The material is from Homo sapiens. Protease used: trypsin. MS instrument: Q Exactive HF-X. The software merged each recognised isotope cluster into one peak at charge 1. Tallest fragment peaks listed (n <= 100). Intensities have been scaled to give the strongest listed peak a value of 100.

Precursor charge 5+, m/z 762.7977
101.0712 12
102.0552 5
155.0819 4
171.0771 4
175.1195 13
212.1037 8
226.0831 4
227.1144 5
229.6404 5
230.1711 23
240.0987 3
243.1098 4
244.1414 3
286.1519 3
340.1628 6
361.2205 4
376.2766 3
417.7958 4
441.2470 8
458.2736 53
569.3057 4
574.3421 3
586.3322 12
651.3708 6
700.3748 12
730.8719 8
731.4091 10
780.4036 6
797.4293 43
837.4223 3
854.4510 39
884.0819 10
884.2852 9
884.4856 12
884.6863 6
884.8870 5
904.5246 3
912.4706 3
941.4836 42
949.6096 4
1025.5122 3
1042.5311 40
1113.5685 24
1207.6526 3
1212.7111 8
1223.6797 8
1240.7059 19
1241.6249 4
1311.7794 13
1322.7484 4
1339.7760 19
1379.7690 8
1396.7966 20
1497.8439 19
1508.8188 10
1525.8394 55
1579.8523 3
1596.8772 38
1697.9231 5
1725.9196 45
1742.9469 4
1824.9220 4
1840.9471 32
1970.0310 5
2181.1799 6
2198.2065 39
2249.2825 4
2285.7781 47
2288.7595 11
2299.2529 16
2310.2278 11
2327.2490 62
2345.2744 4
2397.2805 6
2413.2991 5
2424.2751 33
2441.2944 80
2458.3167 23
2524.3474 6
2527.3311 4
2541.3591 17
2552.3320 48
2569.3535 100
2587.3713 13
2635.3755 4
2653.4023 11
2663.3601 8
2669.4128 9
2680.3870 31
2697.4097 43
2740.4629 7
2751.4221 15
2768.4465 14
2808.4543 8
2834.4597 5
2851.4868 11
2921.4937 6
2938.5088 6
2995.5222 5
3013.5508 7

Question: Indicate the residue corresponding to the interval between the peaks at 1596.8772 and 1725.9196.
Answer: The gap is 129.0424, which matches glutamate (E), residue mass 129.0426.

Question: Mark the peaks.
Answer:
| m/z | ion |
|---|---|
| 101.0712 | imm(Q) |
| 102.0552 | imm(E) |
| 155.0819 | int. GP |
| 175.1195 | y1 |
| 212.1037 | int. PN |
| 227.1144 | b2-NH3 |
| 229.6404 | y4++ |
| 230.1711 | cleaved tag |
| 243.1098 | int. NQ |
| 244.1414 | b2 |
| 340.1628 | int. PNQ |
| 361.2205 | y3 |
| 441.2470 | y4-NH3 |
| 458.2736 | y4 |
| 569.3057 | y5-NH3 |
| 586.3322 | y5 |
| 651.3708 | b6 |
| 700.3748 | y6 |
| 780.4036 | y7-NH3 |
| 797.4293 | y7 |
| 837.4223 | y8-NH3 |
| 854.4510 | y8 |
| 904.5246 | b8 |
| 912.4706 | b18-NH3++ |
| 941.4836 | y9 |
| 1025.5122 | y10-NH3 |
| 1042.5311 | y10 |
| 1113.5685 | y11 |
| 1212.7111 | a12 |
| 1223.6797 | b12-NH3 |
| 1240.7059 | b12 |
| 1241.6249 | y12 |
| 1311.7794 | a13 |
| 1322.7484 | b13-NH3 |
| 1339.7760 | b13 |
| 1379.7690 | b14-NH3 |
| 1396.7966 | b14 |
| 1497.8439 | a15 |
| 1508.8188 | b15-NH3 |
| 1525.8394 | b15 |
| 1579.8523 | b16-NH3 |
| 1596.8772 | b16 |
| 1697.9231 | a17 |
| 1725.9196 | b17 |
| 1840.9471 | b18 |
| 1970.0310 | y16 |
| 2181.1799 | b19-NH3 |
| 2198.2065 | b19 |
| 2299.2529 | a20 |
| 2310.2278 | b20-NH3 |
| 2327.2490 | b20 |
| 2413.2991 | a21 |
| 2424.2751 | b21-NH3 |
| 2441.2944 | b21 |
| 2541.3591 | a22 |
| 2552.3320 | b22-NH3 |
| 2569.3535 | b22 |
| 2669.4128 | a23 |
| 2680.3870 | b23-NH3 |
| 2697.4097 | b23 |
| 2740.4629 | a24 |
| 2751.4221 | b24-NH3 |
| 2768.4465 | b24 |
| 2851.4868 | b25-H2O |
| 2938.5088 | b26-H2O |
| 2995.5222 | b27-H2O |
| 3013.5508 | b27 |

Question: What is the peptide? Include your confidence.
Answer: SRGPPRPRPAPAVGEAEDK(+229.16)ENQQATSGPNQPSVR, 99%

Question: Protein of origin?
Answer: Y-box-binding protein 3 (YBX3, P16989), residues 293 to 326.